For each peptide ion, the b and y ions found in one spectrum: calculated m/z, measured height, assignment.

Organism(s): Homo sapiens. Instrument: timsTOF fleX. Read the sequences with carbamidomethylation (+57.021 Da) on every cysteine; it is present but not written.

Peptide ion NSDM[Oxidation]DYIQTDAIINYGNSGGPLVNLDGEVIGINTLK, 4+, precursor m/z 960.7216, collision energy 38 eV
Masse 645.393 Int. 80 <y6>
Masse 758.477 Int. 86 <y7>
Masse 855.319 Int. 37 <b7>
Masse 857.545 Int. 65 <y8>
Masse 1034.058 Int. 91 <y21++>
Masse 1043.609 Int. 91 <y10>
Masse 1158.636 Int. 14 <y11>
Masse 1270.489 Int. 75 <b11>
Masse 1429.251 Int. 100 <y28++>

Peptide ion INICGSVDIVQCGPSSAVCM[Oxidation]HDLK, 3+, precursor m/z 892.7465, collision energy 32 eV
Masse 228.134 Int. 9 <b2>
Masse 341.218 Int. 52 <b3>
Masse 501.249 Int. 18 <b4>
Masse 512.283 Int. 55 <y4>
Masse 558.270 Int. 36 <b5>
Masse 630.789 Int. 40 <y11++>
Masse 645.302 Int. 73 <b6>
Masse 659.300 Int. 55 <y12++>
Masse 659.318 Int. 78 <y5>
Masse 739.315 Int. 48 <y13++>
Masse 744.371 Int. 54 <b7>
Masse 803.345 Int. 25 <y14++>
Masse 859.398 Int. 60 <b8>
Masse 918.417 Int. 37 <y7>
Masse 966.934 Int. 100 <y17++>
Masse 972.482 Int. 17 <b9>
Masse 989.454 Int. 33 <y8>
Masse 1016.468 Int. 59 <y18++>
Masse 1059.984 Int. 10 <y19++>
Masse 1088.495 Int. 55 <y20++>
Masse 1168.510 Int. 65 <y21++>
Masse 1225.053 Int. 53 <y22++>
Masse 1260.571 Int. 21 <y11>
Masse 1282.074 Int. 58 <y23++>

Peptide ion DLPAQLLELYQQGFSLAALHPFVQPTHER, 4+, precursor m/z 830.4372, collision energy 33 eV
Masse 397.208 Int. 14 <b4>
Masse 507.262 Int. 8 <y8++>
Masse 638.351 Int. 50 <b6>
Masse 639.321 Int. 31 <y5>
Masse 680.860 Int. 59 <y11++>
Masse 716.378 Int. 69 <y12++>
Masse 751.435 Int. 24 <b7>
Masse 751.897 Int. 50 <y13++>
Masse 767.379 Int. 37 <y6>
Masse 808.439 Int. 32 <y14++>
Masse 851.955 Int. 87 <y15++>
Masse 866.448 Int. 22 <y7>
Masse 880.477 Int. 53 <b8>
Masse 925.489 Int. 29 <y16++>
Masse 954.000 Int. 100 <y17++>
Masse 993.562 Int. 31 <b9>
Masse 1018.029 Int. 47 <y18++>
Masse 1082.058 Int. 43 <y19++>
Masse 1110.569 Int. 20 <y9>
Masse 1163.590 Int. 51 <y20++>
Masse 1220.132 Int. 17 <y21++>
Masse 1247.628 Int. 11 <y10>
Masse 1284.653 Int. 42 <y22++>
Masse 1469.763 Int. 33 <b13>

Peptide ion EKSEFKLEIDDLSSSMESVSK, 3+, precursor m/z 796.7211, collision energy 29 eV
Masse 474.219 Int. 25 <b4>
Masse 585.271 Int. 55 <y11++>
Masse 610.314 Int. 100 <b10++>
Masse 680.328 Int. 41 <y6>
Masse 724.369 Int. 80 <b12++>
Masse 749.383 Int. 61 <b6>
Masse 767.360 Int. 55 <y7>
Masse 767.885 Int. 38 <b13++>
Masse 811.401 Int. 68 <b14++>
Masse 854.392 Int. 26 <y8>
Masse 854.917 Int. 63 <b15++>
Masse 941.424 Int. 37 <y9>
Masse 957.972 Int. 80 <y17++>
Masse 1028.475 Int. 39 <b18++>
Masse 1054.509 Int. 22 <y10>
Masse 1066.009 Int. 86 <y19++>
Masse 1169.535 Int. 24 <y11>
Masse 1284.562 Int. 38 <y12>
Masse 1639.773 Int. 19 <y15>

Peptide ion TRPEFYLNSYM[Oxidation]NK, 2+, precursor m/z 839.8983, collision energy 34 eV
Masse 484.251 Int. 64 <b4>
Masse 658.286 Int. 100 <y5>
Masse 772.329 Int. 89 <y6>
Masse 907.467 Int. 100 <b7>
Masse 1021.510 Int. 96 <b8>
Masse 1271.605 Int. 76 <b10>

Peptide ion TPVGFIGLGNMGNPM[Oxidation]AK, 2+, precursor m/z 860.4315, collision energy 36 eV
Masse 355.198 Int. 47 <b4>
Masse 502.266 Int. 87 <b5>
Masse 615.350 Int. 89 <b6>
Masse 764.343 Int. 32 <y7>
Masse 785.456 Int. 63 <b8>
Masse 878.386 Int. 27 <y8>
Masse 935.407 Int. 100 <y9>
Masse 1105.513 Int. 35 <y11>
Masse 1521.755 Int. 9 <y15>

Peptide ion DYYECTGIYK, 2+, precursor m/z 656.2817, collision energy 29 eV
Masse 279.098 Int. 68 <b2>
Masse 310.176 Int. 96 <y2>
Masse 423.260 Int. 68 <y3>
Masse 442.161 Int. 54 <b3>
Masse 571.203 Int. 95 <b4>
Masse 581.329 Int. 91 <y5>
Masse 731.234 Int. 34 <b5>
Masse 741.360 Int. 58 <y6>
Masse 832.282 Int. 91 <b6>
Masse 870.403 Int. 100 <y7>
Masse 1002.387 Int. 70 <b8>
Masse 1033.466 Int. 81 <y8>